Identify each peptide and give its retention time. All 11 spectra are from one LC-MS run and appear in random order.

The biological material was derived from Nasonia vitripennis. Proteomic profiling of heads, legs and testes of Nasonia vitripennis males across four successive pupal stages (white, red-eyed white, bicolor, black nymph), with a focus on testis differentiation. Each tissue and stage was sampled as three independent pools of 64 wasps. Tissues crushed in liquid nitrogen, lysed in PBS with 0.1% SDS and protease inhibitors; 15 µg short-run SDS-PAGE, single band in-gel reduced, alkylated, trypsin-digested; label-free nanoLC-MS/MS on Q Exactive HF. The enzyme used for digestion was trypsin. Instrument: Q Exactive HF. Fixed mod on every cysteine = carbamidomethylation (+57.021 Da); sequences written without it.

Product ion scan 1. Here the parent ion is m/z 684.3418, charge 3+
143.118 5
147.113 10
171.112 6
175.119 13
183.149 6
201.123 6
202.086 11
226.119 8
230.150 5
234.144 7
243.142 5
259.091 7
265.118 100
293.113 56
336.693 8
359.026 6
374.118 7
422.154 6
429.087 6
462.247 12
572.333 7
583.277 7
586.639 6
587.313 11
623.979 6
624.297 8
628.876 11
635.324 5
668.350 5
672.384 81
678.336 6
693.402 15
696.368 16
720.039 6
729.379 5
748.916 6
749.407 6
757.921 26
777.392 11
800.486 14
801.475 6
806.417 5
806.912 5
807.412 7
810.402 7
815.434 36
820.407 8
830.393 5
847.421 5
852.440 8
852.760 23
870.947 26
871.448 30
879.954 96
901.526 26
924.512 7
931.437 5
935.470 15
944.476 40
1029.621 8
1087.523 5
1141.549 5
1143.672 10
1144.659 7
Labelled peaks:
* 175.119 = y1 +R
* 462.247 = y3 +WT
* 672.384 = y5 +PI
* 336.693 = y5^2
* 800.486 = y6 +K
* 901.526 = y7 +T
* 1029.621 = y8 +K
* 1143.672 = y9 +N
* 572.333 = y9^2
* 628.876 = y10^2 +L
* 693.402 = y11^2 +E
* 757.921 = y12^2 +E
* 815.434 = y13^2 +D
* 879.954 = y14^2 +E
* 944.476 = y15^2 +E
* 293.113 = b2 +YE
* 422.154 = b3 +E
* 748.916 = y12-18^2
* 749.407 = y12-17^2
* 806.912 = y13-17^2
* 870.947 = y14-18^2
* 871.448 = y14-17^2
* 935.470 = y15-18^2
* 265.118 = a2
* 678.336 = prec-18^3
* 230.150 = internal-KT
* 259.091 = internal-EE
* 374.118 = internal-EED
* 807.412 = y13-17^2 iso1
Peptide: YEEDEELNKTKPIWTR
How sure: 99%
Elution time: 43.4 minutes

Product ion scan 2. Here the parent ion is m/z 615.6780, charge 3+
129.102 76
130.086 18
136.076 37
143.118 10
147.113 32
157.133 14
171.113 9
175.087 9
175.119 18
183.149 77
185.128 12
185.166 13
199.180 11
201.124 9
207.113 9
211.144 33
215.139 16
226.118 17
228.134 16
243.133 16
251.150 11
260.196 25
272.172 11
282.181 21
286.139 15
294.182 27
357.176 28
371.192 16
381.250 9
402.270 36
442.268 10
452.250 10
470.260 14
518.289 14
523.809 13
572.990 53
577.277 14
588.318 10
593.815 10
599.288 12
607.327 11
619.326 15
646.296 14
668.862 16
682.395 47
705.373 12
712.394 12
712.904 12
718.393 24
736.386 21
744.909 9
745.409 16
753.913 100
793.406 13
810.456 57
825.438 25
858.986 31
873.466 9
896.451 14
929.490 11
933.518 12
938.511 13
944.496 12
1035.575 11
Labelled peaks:
* 147.113 = y1 +K
* 294.182 = y2 +F
* 682.395 = y5 +PYK
* 619.326 = y9^2
* 668.862 = y10^2 +V
* 718.393 = y11^2 +V
* 753.913 = y12^2 +A
* 810.456 = y13^2 +L
* 858.986 = y14^2 +P
* 572.990 = y14^3
* 226.118 = b3 +GAP
* 129.102 = y1-18
* 130.086 = y1-17
* 744.909 = y12-18^2
* 745.409 = y12-17^2
* 282.181 = internal-APL
* 381.250 = internal-PLAV
* 136.076 = Y immonium
Peptide: GAPLAVVHFRDPYKFK
How sure: 99%
Elution time: 50.0 minutes

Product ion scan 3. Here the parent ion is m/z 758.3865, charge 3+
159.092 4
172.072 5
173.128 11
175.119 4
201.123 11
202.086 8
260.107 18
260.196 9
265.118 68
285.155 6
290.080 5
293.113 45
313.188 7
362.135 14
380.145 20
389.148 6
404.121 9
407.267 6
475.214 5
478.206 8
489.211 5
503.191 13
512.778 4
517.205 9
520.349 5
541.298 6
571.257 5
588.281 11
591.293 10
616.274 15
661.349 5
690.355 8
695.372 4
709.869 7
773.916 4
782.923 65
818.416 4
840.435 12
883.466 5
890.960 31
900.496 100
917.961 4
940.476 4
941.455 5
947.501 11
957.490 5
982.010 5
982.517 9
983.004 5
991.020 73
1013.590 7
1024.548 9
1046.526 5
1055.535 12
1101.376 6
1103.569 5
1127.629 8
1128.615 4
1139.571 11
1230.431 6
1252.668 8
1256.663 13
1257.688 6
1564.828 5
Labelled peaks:
* 260.196 = y2 +IK
* 407.267 = y3 +F
* 520.349 = y4 +L
* 1024.548 = y8
* 512.778 = y8^2
* 1139.571 = y9 +D
* 1252.668 = y10 +L
* 1564.828 = y13 +PSK
* 782.923 = y13^2
* 840.435 = y14^2 +D
* 890.960 = y15^2 +T
* 947.501 = y16^2 +L
* 991.020 = y17^2 +S
* 1055.535 = y18^2 +E
* 293.113 = b2 +YE
* 380.145 = b3 +S
* 773.916 = y13-18^2
* 982.010 = y17-18^2
* 1046.526 = y18-18^2
* 362.135 = b3-18
* 475.214 = b4-18
* 265.118 = a2
* 173.128 = internal-SL-28
* 201.123 = internal-SL
* 313.188 = internal-PSK
* 541.298 = internal-PSKLD
* 982.517 = y17-18^2 iso1
Peptide: YESLTDPSKLDSCKELFIK
How sure: 99%
Elution time: 61.2 minutes

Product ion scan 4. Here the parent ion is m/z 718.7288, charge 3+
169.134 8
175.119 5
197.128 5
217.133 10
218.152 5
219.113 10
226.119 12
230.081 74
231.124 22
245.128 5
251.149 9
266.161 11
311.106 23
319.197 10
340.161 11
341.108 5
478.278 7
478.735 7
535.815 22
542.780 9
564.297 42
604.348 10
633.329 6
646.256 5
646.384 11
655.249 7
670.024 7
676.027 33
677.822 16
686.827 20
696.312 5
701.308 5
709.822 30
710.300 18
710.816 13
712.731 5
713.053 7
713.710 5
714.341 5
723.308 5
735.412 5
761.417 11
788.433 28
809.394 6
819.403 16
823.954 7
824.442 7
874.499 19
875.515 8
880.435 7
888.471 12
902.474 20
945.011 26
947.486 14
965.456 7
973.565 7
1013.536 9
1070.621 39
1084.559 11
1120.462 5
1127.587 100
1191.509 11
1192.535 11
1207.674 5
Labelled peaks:
* 646.384 = y5
* 761.417 = y6 +D
* 874.499 = y7 +I
* 973.565 = y8 +V
* 1070.621 = y9 +P
* 535.815 = y9^2
* 1207.674 = y10 +H
* 604.348 = y10^2
* 823.954 = y14^2
* 888.471 = y15^2 +E
* 945.011 = y16^2 +L
* 1013.536 = y17^2 +H
* 676.027 = y17^3
* 266.161 = b2 +KH
* 735.412 = b6
* 947.486 = b8 +PD
* 1084.559 = b9 +H
* 542.780 = b9^2
* 478.278 = y8-18^2
* 712.731 = prec-18^3
* 713.053 = prec-17^3
Peptide: KHLEINPDHPVIDTLREK
How sure: 99%
Probably mixed in: YM[Oxidation]PQNPCVIATK/2 at m/z 719.35, with b2 311.106, y3 319.197, y7 788.433, y8 902.474, y10 1127.587
Elution time: 36.9 minutes

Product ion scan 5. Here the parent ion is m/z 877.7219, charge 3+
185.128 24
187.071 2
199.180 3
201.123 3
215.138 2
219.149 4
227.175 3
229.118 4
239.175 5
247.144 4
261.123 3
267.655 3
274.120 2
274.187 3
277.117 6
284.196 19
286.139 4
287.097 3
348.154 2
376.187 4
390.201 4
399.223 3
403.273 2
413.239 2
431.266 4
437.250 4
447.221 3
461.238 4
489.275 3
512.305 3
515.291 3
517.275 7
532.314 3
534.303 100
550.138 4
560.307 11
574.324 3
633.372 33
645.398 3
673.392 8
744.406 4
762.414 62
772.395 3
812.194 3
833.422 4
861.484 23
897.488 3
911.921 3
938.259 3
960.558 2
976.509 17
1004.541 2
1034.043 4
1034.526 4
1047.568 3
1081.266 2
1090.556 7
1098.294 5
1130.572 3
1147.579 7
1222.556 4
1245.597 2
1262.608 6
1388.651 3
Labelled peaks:
* 274.187 = y2 +VR
* 437.250 = y3 +Y
* 534.303 = y4 +P
* 267.655 = y4^2
* 633.372 = y5 +V
* 762.414 = y6 +E
* 861.484 = y7 +V
* 976.509 = y8 +D
* 1090.556 = y9 +N
* 1147.579 = y10 +G
* 1262.608 = y11 +D
* 185.128 = b2 +AL
* 284.196 = b3 +V
* 431.266 = b4 +F
* 560.307 = b5 +E
* 673.392 = b6 +L
* 833.422 = b7 +C
* 517.275 = y4-17
* 744.406 = y6-18
* 403.273 = a4
* 532.314 = a5
* 645.398 = a6
* 201.123 = internal-VE-28
* 219.149 = internal-VF-28
* 229.118 = internal-VE
* 247.144 = internal-VF
* 261.123 = internal-PY
* 274.120 = internal-LC
* 277.117 = internal-FE
* 287.097 = internal-DGN
* 376.187 = internal-VFE
* 390.201 = internal-FEL
* 550.138 = internal-CCND
Peptide: ALVFELCCNDM[Oxidation]DGNDVEVPYVR
How sure: 99%
Elution time: 82.0 minutes

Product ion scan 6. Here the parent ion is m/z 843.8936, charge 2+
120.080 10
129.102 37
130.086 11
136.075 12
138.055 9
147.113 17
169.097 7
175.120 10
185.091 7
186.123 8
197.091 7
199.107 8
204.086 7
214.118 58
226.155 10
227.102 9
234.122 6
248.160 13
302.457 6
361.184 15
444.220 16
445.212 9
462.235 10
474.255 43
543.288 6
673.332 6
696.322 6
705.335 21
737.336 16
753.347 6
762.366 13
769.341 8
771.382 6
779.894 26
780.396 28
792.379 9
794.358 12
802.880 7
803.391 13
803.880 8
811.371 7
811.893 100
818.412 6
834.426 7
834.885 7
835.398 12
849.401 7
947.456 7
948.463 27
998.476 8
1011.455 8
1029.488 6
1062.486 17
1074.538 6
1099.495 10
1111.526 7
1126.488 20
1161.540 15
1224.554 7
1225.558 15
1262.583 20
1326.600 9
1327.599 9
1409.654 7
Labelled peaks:
* 147.113 = y1 +K
* 769.341 = y6
* 1011.455 = y8 +EI
* 1126.488 = y9 +D
* 1225.558 = y10 +V
* 1326.600 = y11 +T
* 737.336 = y12^2 +F
* 794.358 = y13^2 +N
* 214.118 = b2 +VN
* 361.184 = b3 +F
* 462.235 = b4 +T
* 1074.538 = b9
* 129.102 = y1-18
* 130.086 = y1-17
* 705.335 = y6-64
* 818.412 = y7-64
* 947.456 = y8-64
* 1062.486 = y9-64
* 197.091 = b2-17
* 444.220 = b4-18
* 445.212 = b4-17
* 543.288 = b5-18
* 186.123 = a2
* 811.893 = prec-64^2
* 834.885 = prec-18^2
* 120.080 = F immonium
* 1327.599 = y11 iso1
Peptide: VNFTVDEIRGM[Oxidation]M[Oxidation]DK
How sure: 99%
Elution time: 45.1 minutes

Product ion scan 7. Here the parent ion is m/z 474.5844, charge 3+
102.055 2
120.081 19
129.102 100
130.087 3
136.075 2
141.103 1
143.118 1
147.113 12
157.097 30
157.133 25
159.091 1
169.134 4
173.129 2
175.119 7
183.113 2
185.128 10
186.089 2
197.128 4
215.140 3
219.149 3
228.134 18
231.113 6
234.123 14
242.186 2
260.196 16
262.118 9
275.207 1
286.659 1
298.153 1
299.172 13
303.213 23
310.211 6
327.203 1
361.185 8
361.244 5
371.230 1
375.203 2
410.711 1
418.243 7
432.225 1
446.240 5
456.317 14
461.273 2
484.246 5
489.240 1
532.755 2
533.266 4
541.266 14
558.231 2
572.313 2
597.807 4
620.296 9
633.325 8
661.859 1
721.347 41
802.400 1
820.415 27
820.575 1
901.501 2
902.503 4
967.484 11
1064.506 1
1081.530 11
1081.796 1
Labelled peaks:
* 175.119 = y1 +R
* 303.213 = y2 +K
* 418.243 = y3 +D
* 533.266 = y4 +D
* 620.296 = y5 +S
* 721.347 = y6 +T
* 820.415 = y7 +V
* 410.711 = y7^2
* 967.484 = y8 +F
* 484.246 = y8^2
* 1081.530 = y9 +N
* 541.266 = y9^2
* 597.807 = y10^2 +I
* 633.325 = y11^2 +A
* 157.097 = b2 +GV
* 228.134 = b3 +A
* 802.400 = y7-18
* 1064.506 = y9-17
* 532.755 = y9-17^2
* 129.102 = a2
* 157.133 = internal-AI-28
* 185.128 = internal-AI
* 234.123 = internal-NF-28
* 262.118 = internal-NF
* 299.172 = internal-AIN
* 361.185 = internal-NFV
* 375.203 = internal-INF
* 446.240 = internal-AINF
* 120.081 = F immonium
Peptide: GVAINFVTSDDKR
How sure: 99%
Elution time: 44.2 minutes

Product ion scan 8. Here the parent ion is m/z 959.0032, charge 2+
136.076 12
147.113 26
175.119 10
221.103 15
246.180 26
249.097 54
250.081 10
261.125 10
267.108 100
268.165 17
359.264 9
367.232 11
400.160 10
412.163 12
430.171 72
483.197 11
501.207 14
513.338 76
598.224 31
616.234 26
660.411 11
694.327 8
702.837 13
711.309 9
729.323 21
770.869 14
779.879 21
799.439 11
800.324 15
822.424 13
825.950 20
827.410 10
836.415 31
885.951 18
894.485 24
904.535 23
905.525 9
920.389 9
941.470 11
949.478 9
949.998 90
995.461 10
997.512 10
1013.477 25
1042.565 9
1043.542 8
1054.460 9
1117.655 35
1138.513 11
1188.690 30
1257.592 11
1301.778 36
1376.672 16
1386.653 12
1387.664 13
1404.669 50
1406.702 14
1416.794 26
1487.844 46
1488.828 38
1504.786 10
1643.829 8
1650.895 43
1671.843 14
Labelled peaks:
* 147.113 = y1 +K
* 246.180 = y2 +V
* 359.264 = y3 +L
* 513.338 = y5 +PG
* 660.411 = y6 +F
* 904.535 = y8 +PF
* 1117.655 = y10 +GR
* 1188.690 = y11 +A
* 1301.778 = y12 +L
* 1416.794 = y13 +D
* 1487.844 = y14 +A
* 1650.895 = y15 +Y
* 825.950 = y15^2
* 894.485 = y16^2 +H
* 267.108 = b2 +EH
* 430.171 = b3 +Y
* 501.207 = b4 +A
* 616.234 = b5 +D
* 729.323 = b6 +L
* 1013.477 = b9 +AGR
* 1257.592 = b11 +PF
* 1404.669 = b12 +F
* 702.837 = b12^2
* 779.879 = b14^2 +PG
* 1671.843 = b15 +L
* 836.415 = b15^2
* 885.951 = b16^2 +V
* 249.097 = b2-18
* 412.163 = b3-18
* 483.197 = b4-18
* 598.224 = b5-18
* 711.309 = b6-18
* 995.461 = b9-18
* 1386.653 = b12-18
* 694.327 = b12-17^2
* 770.869 = b14-18^2
* 827.410 = b15-18^2
* 1376.672 = a12
* 1643.829 = a15
* 949.998 = prec-18^2
* 268.165 = internal-PGL
* 367.232 = internal-PGLV
* 136.076 = Y immonium
* 1387.664 = b12-18 iso1
Peptide: EHYADLAGRPFFPGLVK
How sure: 99%
Elution time: 65.5 minutes

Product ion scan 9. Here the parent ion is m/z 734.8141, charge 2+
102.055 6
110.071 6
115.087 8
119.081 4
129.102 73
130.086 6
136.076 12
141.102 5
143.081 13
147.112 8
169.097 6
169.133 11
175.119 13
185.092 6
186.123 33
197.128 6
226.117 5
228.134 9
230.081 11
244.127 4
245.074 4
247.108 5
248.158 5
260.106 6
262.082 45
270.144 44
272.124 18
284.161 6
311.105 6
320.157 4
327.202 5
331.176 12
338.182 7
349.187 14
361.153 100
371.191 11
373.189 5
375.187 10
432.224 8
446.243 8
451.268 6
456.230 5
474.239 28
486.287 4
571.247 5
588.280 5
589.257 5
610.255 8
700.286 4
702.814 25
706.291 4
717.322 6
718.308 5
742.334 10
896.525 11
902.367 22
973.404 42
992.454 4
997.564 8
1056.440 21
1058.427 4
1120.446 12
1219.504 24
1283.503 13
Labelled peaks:
* 175.119 = y1 +R
* 338.182 = y2 +Y
* 451.268 = y3 +L
* 742.334 = y5 +CM
* 902.367 = y6 +C
* 973.404 = y7 +A
* 1120.446 = y8 +M[Oxidation]
* 1283.503 = y9 +Y
* 186.123 = b2 +GK
* 349.187 = b3 +Y
* 1056.440 = y8-64
* 1219.504 = y9-64
* 169.097 = b2-17
* 331.176 = b3-18
* 432.224 = b4-64
* 702.814 = prec-64^2
* 136.076 = Y immonium
Peptide: GKYM[Oxidation]ACCMLYR
How sure: 99%
Elution time: 33.5 minutes

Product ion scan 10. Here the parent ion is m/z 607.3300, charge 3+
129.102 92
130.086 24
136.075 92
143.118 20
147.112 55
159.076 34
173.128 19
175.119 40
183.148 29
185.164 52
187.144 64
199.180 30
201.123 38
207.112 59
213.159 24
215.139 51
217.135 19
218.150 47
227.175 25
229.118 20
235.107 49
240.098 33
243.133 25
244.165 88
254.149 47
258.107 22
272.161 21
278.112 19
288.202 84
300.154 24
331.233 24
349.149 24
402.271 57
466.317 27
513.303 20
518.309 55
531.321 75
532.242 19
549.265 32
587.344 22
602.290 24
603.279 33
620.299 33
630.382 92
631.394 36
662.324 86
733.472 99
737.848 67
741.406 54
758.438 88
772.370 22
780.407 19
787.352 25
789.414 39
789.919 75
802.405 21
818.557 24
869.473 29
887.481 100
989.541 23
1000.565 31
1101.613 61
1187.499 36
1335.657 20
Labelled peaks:
* 147.112 = y1 +K
* 218.150 = y2 +A
* 331.233 = y3 +L
* 402.271 = y4 +A
* 630.382 = y6 +VE
* 758.438 = y7 +Q
* 887.481 = y8 +E
* 1000.565 = y9 +L
* 1101.613 = y10 +T
* 159.076 = b2 +AS
* 272.161 = b3 +L
* 549.265 = b5 +YN
* 620.299 = b6 +A
* 129.102 = y1-18
* 130.086 = y1-17
* 201.123 = y2-17
* 513.303 = y5-18
* 741.406 = y7-17
* 869.473 = y8-18
* 254.149 = b3-18
* 532.242 = b5-17
* 602.290 = b6-18
* 603.279 = b6-17
* 802.405 = b8-18
* 244.165 = a3
* 187.144 = internal-TL-28
* 215.139 = internal-TL
* 229.118 = internal-VE
* 240.098 = internal-EQ-18
* 243.133 = internal-LE
* 258.107 = internal-EQ
* 278.112 = internal-YN
* 300.154 = internal-VEA
* 349.149 = internal-YNA
* 136.075 = Y immonium
Peptide: ASLYNAVTLEQVEALAK
How sure: 99%
Elution time: 81.9 minutes

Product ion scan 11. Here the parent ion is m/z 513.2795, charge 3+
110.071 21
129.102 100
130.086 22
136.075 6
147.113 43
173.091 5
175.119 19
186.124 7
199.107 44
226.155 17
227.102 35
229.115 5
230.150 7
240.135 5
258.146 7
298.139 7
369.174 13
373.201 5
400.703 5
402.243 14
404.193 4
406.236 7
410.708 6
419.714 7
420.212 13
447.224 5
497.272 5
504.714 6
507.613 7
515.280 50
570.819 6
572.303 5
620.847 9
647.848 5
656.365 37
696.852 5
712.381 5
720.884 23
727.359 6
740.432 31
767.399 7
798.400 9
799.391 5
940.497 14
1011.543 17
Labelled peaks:
* 147.113 = y1 +K
* 515.280 = y5
* 258.146 = y5^2
* 740.432 = y7 +PK
* 406.236 = y8^2 +A
* 1011.543 = y10 +AE
* 620.847 = y12^2 +TK
* 656.365 = y13^2 +A
* 720.884 = y14^2 +E
* 227.102 = b2 +PE
* 298.139 = b3 +A
* 727.359 = b7
* 798.400 = b8 +A
* 129.102 = y1-18
* 130.086 = y1-17
* 497.272 = y5-18
* 647.848 = y13-17^2
* 199.107 = a2
* 173.091 = internal-AT
* 226.155 = internal-PK
* 230.150 = internal-TK
* 240.135 = internal-PAA
* 369.174 = internal-AEAP
Peptide: PEATKAEAPKPAAEK
How sure: 99%
Elution time: 10.3 minutes